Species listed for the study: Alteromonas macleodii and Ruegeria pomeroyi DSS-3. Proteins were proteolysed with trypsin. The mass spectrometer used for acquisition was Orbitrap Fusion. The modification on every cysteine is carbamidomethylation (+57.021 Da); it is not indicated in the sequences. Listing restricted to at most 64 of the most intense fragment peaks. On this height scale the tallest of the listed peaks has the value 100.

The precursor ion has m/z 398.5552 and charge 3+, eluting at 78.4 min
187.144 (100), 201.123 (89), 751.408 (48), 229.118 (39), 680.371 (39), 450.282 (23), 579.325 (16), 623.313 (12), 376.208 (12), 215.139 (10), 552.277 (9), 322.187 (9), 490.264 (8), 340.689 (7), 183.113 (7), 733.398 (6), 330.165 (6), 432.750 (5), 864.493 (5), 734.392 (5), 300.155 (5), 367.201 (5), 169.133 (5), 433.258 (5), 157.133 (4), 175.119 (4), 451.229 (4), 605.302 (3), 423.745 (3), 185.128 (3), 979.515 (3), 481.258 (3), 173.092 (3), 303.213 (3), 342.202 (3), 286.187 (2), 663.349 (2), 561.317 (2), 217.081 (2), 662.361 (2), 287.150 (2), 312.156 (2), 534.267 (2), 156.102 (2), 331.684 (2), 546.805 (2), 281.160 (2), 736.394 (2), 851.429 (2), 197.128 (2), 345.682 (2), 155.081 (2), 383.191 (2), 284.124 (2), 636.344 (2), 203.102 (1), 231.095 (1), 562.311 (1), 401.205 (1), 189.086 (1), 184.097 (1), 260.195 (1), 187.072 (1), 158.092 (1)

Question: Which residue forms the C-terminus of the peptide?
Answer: Lysine, written K.

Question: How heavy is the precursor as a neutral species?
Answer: 1192.644 Da, the result of (m/z minus 1.00728) times 3.

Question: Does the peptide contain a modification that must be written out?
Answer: No, there is none to report.

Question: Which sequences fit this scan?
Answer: TLDLATEFRK
Estimated confidence: 99%

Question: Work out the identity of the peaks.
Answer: 155.081 int. AT-H2O, 157.133 int. LA-CO, 173.092 int. AT, 185.128 int. LA, 187.144 a2, 197.128 b2-H2O, 201.123 int. LD-CO, 215.139 b2, 229.118 int. LD, 281.160 y4-H2O²⁺, 286.187 y2-NH3, 300.155 int. DLA, 303.213 y2, 312.156 b3-H2O, 330.165 b3, 331.684 y5-H2O²⁺, 340.689 y5²⁺, 342.202 int. LDL, 367.201 y6-H2O²⁺, 376.208 y6²⁺, 401.205 int. DLAT, 423.745 y7-H2O²⁺, 432.750 y7²⁺, 433.258 y3-NH3, 450.282 y3, 481.258 y8-H2O²⁺, 490.264 y8²⁺, 534.267 int. TEFR, 546.805 y9²⁺, 561.317 y4-H2O, 579.325 y4, 662.361 y5-H2O, 663.349 y5-NH3, 680.371 y5, 733.398 y6-H2O, 751.408 y6, 864.493 y7, 979.515 y8

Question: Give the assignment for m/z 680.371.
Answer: m/z 680.371 is assigned as y5, that is, the last 5 residues (TEFRK), charge 1+.